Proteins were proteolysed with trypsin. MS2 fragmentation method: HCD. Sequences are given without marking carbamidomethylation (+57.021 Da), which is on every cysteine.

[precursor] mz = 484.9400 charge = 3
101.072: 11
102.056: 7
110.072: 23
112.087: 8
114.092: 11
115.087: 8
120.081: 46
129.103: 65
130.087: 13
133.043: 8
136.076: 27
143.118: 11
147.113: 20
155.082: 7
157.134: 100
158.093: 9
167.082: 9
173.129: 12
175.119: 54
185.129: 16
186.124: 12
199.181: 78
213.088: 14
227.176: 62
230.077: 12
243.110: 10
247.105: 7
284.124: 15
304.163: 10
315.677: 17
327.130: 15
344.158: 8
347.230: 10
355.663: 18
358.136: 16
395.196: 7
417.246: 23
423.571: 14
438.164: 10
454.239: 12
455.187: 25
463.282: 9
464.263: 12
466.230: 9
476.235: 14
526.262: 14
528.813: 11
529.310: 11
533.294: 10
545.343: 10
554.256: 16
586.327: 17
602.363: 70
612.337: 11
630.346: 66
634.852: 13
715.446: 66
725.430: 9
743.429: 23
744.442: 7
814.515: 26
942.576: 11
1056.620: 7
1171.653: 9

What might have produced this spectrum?
AIPN[Deamidated]NQVLGKIER
Reliability: 85%
Other contenders: something else (prob. 15%)

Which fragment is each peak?
m/z 175.119: y1
m/z 304.163: y2
m/z 417.246: y3
m/z 545.343: y4
m/z 602.363: y5
m/z 715.446: y6
m/z 814.515: y7
m/z 942.576: y8
m/z 1056.620: y9
m/z 528.813: y9++
m/z 1171.653: y10
m/z 586.327: y10++
m/z 634.852: y11++
m/z 423.571: y11+++
m/z 185.129: b2
m/z 158.093: y1-NH3
m/z 463.282: y8-NH3++
m/z 157.134: a2
m/z 327.130: PN[Deamidated]N internal
m/z 358.136: N[Deamidated]NQ internal
m/z 455.187: PN[Deamidated]NQ internal
m/z 554.256: PN[Deamidated]NQV internal
m/z 101.072: imm(Q)
m/z 102.056: imm(E)
m/z 112.087: imm(R-NH3)
m/z 529.310: y9++ iso1